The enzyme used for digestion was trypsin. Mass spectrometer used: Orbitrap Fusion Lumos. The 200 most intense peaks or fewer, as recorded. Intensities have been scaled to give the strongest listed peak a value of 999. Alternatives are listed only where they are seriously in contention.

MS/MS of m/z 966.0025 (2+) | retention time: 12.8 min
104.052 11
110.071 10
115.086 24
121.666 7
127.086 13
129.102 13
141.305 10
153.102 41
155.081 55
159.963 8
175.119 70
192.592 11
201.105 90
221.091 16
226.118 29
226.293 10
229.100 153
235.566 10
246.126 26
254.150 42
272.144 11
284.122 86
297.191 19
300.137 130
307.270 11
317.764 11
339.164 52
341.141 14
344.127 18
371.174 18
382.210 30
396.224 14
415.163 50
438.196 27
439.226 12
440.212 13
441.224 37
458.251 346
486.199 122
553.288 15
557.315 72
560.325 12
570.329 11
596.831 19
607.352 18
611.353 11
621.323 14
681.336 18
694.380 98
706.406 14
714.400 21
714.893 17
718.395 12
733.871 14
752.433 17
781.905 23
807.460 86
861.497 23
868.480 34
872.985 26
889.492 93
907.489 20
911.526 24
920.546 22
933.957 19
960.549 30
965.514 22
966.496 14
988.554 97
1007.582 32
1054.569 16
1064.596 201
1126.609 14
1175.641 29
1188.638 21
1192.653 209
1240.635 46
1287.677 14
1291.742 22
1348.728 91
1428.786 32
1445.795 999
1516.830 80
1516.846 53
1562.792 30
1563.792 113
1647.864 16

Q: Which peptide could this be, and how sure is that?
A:
1. ADPMAPGVQGSLLHVPWR	near certain

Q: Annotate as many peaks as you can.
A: 1445.795 is y13+; 458.251 is y3+; 1192.653 is y10+; 1064.596 is y9+; 229.100 is int(PM); 300.137 is int(PMA); 486.199 is b5+; 694.380 is y5+; 1348.728 is y12+; 201.105 is int(PM-CO); 284.122 is b3+; 807.460 is y6+; 557.315 is y4+; 175.119 is y1+; 155.081 is int(PG); 1516.846 is y14+; 415.163 is b4+; 254.150 is int(PGV); 441.224 is y3-NH3+; 1007.582 is y8+; 1428.786 is y13-NH3+; 382.210 is int(PGVQ); 226.118 is int(APG); 1175.641 is y10-NH3+; 920.546 is y7+; 1291.742 is y11+; 714.400 is y13-H2O++; 596.831 is y10++; 344.127 is int(DPM); 714.893 is y13-NH3++; 1647.864 is y15+; 127.086 is int(PG-CO); 439.226 is int(PGVQG); 104.052 is imm. M; 110.071 is imm. H

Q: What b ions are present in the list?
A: b3, b4 and b5.